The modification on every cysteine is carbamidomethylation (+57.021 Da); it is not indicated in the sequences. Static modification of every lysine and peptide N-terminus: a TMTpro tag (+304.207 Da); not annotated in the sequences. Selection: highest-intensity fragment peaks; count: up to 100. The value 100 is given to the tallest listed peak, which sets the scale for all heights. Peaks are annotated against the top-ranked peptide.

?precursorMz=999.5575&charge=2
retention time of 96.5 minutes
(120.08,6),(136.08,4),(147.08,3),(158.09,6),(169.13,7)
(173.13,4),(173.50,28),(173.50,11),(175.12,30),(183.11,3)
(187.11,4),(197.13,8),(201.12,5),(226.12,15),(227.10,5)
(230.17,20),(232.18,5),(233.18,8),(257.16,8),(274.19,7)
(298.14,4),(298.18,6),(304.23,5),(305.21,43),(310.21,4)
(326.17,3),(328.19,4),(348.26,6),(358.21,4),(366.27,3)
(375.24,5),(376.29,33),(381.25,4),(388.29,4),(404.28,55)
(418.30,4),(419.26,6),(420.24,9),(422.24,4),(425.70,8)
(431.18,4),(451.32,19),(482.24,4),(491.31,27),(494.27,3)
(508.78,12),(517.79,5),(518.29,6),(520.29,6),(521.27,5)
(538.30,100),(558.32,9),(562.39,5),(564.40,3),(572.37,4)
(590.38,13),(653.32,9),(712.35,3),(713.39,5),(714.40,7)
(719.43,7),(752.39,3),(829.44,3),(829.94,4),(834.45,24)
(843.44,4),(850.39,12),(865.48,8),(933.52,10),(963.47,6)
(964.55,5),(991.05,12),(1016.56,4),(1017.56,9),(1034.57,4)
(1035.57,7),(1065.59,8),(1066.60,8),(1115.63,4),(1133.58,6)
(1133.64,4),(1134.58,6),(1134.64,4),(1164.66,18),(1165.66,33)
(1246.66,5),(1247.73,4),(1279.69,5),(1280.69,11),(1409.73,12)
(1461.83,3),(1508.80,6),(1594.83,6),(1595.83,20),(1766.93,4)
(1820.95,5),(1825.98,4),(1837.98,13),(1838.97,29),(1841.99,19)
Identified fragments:
| m/z | ion |
|---|---|
| 175.12 | y1 +R |
| 274.19 | y2 +V |
| 375.24 | y3 +T |
| 538.30 | y4 +Y |
| 653.32 | y5 +D |
| 752.39 | y6 +V |
| 865.48 | y7 +L |
| 964.55 | y8 +V |
| 1065.59 | y9 +T |
| 1164.66 | y10 +V |
| 1279.69 | y11 +D |
| 1594.83 | y14 +SVE |
| 404.28 | b1 +V |
| 491.31 | b2 +S |
| 590.38 | b3 +V |
| 719.43 | b4 +E |
| 834.45 | b5 +D |
| 933.52 | b6 +V |
| 1034.57 | b7 +T |
| 1133.64 | b8 +V |
| 158.09 | y1-NH3 |
| 257.16 | y2-NH3 |
| 358.21 | y3-NH3 |
| 520.29 | y4-H2O |
| 521.27 | y4-NH3 |
| 572.37 | b3-H2O |
| 1016.56 | b7-H2O |
| 1115.63 | b8-H2O |
| 376.29 | a1 |
| 562.39 | a3 |
| 173.13 | internal VT-CO |
| 183.11 | internal VT-H2O |
| 187.11 | internal SV |
| 201.12 | internal VT |
| 328.19 | internal LVD |
| 431.18 | internal SVED |
| 136.08 | Imm-Y |
| 305.21 | tag ion |
| 1066.60 | y9 M+1 |
| 1134.64 | b8 M+1 |
Putative IDs: {"VSVEDVTVLVDYTVR": 0.99}
Mods: only the fixed ones; Chemical formula: C83[13C]7H149N19[15N]2O29; Precursor mass error: -0.1 ppm; Share of listed intensity explained: 51%; Order not shown by the fragments: none

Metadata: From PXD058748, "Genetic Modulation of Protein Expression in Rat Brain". The analysed material came from Rattus norvegicus. Conditions of this sample: material: whole brain. Peptides were produced with trypsin as the protease. These are HCD spectra acquired on Orbitrap Fusion.